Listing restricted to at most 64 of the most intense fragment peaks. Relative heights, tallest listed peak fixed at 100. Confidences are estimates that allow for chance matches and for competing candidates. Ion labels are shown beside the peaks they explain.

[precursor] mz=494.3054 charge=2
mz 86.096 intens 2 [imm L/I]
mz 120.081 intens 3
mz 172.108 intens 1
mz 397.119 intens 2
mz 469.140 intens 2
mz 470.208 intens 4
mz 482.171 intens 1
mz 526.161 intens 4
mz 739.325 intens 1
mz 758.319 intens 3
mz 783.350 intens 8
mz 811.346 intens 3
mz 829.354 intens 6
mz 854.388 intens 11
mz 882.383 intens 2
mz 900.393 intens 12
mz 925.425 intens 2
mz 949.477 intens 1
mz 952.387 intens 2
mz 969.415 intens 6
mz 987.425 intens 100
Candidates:
1) RLVGILM(ox)GL: 0.60
Neutral mass: 986.596 Da

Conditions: The sample was prepared from Homo sapiens. Digestion protocol: none (no protease). Instrument: Orbitrap Fusion.